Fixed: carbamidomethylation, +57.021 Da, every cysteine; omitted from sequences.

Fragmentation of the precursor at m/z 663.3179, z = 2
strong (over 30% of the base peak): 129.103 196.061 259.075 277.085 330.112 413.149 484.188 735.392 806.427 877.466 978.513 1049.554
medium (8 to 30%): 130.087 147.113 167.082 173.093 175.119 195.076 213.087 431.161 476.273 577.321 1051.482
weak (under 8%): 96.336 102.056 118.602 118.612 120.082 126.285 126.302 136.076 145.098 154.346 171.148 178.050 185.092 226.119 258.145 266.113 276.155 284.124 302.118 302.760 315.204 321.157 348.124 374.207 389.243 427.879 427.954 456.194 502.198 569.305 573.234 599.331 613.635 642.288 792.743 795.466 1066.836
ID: EM(+15.99)ATAAASTSLEK
Certainty: near certain, 99%
Modifications: oxidation on M2; Elemental formula: C53H92N14O23S; Calculated monoisotopic mass: 1324.6180 Da; Bond coverage: 10 of 12; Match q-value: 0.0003; Cleavage: one end was not made by the enzyme
Identified fragments:
ion	m/z
y1	147.113
y2	276.155
y3	389.243
y4	476.273
y5	577.321
y7	735.392
y8	806.427
y9	877.466
y10	978.513
y11	1049.554
b2	277.085
b3	348.124
y1-H2O	129.103
y1-NH3	130.087
y2-H2O	258.145
b2-CH4SO	213.087
b2-H2O	259.075
b3-CH4SO	284.124
b3-H2O	330.112
b4-H2O	431.161
b5-H2O	502.198
b6-H2O	573.234
a1	102.056
int(AT-CO)	145.098
int(AT)	173.093

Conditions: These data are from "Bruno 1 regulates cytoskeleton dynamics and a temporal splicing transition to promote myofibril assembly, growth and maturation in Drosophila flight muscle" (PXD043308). Sample: Drosophila melanogaster. Sample details: material: flight muscle. The peptides result from digestion with trypsin. Fragmentation was carried out by HCD, with Q Exactive HF as the instrument.